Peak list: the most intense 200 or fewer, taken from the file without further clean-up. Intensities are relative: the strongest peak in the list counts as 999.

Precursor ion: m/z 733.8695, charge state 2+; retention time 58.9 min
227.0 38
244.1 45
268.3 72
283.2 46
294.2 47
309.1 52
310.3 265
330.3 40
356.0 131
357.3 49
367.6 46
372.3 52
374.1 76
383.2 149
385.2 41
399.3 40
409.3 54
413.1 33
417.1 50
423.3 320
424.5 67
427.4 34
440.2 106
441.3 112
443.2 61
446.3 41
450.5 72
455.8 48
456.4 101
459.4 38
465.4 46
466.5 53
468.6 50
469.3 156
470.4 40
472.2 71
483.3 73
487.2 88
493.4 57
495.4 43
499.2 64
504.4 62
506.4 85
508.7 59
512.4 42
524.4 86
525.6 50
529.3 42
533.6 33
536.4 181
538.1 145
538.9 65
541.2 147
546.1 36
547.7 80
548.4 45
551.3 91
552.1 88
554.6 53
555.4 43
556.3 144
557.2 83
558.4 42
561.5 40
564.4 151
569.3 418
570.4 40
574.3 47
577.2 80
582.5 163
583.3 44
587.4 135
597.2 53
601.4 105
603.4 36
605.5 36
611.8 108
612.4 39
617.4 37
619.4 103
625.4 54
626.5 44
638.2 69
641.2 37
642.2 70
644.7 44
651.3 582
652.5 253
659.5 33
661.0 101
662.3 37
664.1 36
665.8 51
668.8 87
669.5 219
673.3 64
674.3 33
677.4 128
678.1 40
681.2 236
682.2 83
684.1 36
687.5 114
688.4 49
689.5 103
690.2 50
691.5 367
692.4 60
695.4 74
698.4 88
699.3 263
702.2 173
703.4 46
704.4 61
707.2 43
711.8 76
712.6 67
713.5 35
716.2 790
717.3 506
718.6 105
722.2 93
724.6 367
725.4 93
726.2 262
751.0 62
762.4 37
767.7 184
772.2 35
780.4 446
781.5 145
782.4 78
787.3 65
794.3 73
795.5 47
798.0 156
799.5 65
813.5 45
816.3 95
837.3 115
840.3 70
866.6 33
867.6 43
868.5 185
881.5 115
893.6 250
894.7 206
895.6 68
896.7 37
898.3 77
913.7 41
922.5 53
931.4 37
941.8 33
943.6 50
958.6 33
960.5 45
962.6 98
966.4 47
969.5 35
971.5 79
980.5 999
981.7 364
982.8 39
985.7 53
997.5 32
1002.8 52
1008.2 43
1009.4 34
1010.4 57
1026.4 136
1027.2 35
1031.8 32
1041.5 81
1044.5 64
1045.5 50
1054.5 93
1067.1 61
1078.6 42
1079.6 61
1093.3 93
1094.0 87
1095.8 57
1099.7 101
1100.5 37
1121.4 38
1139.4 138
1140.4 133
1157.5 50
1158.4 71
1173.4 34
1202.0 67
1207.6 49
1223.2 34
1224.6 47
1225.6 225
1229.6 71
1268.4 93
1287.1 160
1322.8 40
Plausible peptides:
* EDEISLEDLIER[Label:13C(6)] (0.99)
Modifications: a heavy SILAC label on R12
Molecular formula: C55[13C]6H101N15O26
Monoisotopic mass: 1465.7243 Da
Precursor error: +0.1 ppm
Matched intensity: 26%
Cleavages seen: 9 of 11
Species: Mus musculus
Residues the ladder does not order: D2-E3, E11-R12
Fragment ions:
y8	980.5
y5	651.3
y6	780.4
prec-H2O^2	724.6
y8+i	981.7
y3	423.3
y2	310.3
y7	893.6
y11^2	669.5
y4	536.4
b4-H2O	469.3
y6+i	781.5
b5-H2O	556.3
b6	687.5
y8-H2O	962.6
b4	487.2
b3	374.1
b9	1044.5
b9+i	1045.5
b6+i	688.4
b5	574.3
b4-H2O+i	470.4
b8	931.4

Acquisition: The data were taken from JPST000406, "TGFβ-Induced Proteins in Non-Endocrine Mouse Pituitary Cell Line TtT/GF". Sample species: Mus musculus. Sample conditions: strain: TtT/GF; material: cultured cells; silac mix: vehicle (light) and TGFβ (heavy); fraction: fraction 1. Enzyme used for proteolysis: trypsin. Measurements were performed with LTQ Orbitrap as the instrument. MS2 resolution: low (0.5 m/z tolerance).